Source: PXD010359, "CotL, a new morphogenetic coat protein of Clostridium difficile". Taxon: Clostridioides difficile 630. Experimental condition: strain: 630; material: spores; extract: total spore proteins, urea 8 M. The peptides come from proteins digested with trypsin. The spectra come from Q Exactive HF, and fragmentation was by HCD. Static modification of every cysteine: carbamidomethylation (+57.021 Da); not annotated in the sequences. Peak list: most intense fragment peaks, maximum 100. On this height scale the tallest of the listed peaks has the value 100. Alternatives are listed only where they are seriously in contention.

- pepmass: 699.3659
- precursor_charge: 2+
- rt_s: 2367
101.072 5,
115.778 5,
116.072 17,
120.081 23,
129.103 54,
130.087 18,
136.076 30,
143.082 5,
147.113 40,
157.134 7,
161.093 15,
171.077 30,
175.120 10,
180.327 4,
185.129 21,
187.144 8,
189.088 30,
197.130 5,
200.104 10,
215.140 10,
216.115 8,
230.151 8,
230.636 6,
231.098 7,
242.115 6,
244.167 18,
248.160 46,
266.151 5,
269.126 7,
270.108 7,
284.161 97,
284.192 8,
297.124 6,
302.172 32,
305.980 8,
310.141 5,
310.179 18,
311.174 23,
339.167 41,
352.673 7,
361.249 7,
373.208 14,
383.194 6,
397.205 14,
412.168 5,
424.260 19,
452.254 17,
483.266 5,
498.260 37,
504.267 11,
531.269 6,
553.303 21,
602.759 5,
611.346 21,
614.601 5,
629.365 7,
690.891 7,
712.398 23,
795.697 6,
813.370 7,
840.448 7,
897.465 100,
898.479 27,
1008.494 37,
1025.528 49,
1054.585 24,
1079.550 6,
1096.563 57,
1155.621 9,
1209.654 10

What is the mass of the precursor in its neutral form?
Evaluating 2 × (m/z − 1.00728) gives 1396.717 Da.

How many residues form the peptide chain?
Residue count: 13.

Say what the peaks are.
y1 147.113 | y2 310.179 | y3 397.205 | y4 498.260 | y5 611.346 | y6 712.398 | y7 840.448 | y8 897.465 | y9 1025.528 | y10 1096.563 | y11 1209.654 | b2 189.088 | b3 302.172 | b4 373.208 | y1-H2O 129.103 | y1-NH3 130.087 | y9-NH3 1008.494 | y9-H2O²⁺ 504.267 | y10-NH3 1079.550 | b2-H2O 171.077 | b3-H2O 284.161 | a2 161.093 | internal-LA-CO 157.134 | internal-LA 185.129 | internal-TL-CO 187.144 | internal-TL-H2O 197.130 | internal-AQ 200.104 | internal-TL 215.140 | immonium Q 101.072 | immonium Y 136.076

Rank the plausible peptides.
1. STLAQGQTLTSYK (99%)